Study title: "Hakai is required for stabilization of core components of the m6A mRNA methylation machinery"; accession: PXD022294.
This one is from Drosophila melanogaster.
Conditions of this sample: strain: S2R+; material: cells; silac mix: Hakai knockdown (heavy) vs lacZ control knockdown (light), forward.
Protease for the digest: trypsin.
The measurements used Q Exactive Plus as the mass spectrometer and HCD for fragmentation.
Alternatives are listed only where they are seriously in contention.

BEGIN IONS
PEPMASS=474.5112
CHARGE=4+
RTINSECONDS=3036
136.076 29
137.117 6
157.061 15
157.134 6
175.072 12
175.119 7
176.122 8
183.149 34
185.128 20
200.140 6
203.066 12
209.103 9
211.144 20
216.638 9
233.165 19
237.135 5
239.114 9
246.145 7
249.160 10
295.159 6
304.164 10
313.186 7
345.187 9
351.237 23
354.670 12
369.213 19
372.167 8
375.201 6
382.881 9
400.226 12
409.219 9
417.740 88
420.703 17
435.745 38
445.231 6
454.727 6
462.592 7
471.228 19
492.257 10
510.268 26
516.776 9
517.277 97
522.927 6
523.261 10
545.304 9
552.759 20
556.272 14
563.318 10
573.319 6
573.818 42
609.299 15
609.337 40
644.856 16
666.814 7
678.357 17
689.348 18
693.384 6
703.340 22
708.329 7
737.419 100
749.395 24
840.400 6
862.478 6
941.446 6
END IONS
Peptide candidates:
1. VTHATPAALYAHVPDR[Label:13C(6)15N(4)]R[Label:13C(6)15N(4)] (confidence 99%)
Mods: a heavy SILAC label on R16 and a heavy SILAC label on R17
Error: +4.2 ppm
Explained intensity: 47%
Neutral mass: 1894.016 Da
Stretches of unproven order: V1-A4, H12-V13, P14-D15
Fragment matches: 136.076 Imm-Y; 176.122 y2(2+); 185.128 y1; 209.103 internal HA; 237.135 internal HV; 239.114 internal TH; 295.159 b6-H2O(2+); 304.164 b6(2+); 345.187 y8(3+); 351.237 y2; 372.167 internal YAH; 375.201 b8(2+); 382.881 y9(3+); 400.226 y6(2+); 409.219 b4; 435.745 y7(2+); 462.592 y12(3+); 492.257 b5-H2O; 510.268 b5; 517.277 y8(2+); 545.304 y4-H2O; 563.318 y4; 573.818 y9(2+); 609.337 y10(2+); 644.856 y11(2+); 678.357 b7; 693.384 y12(2+); 749.395 b8; 862.478 b9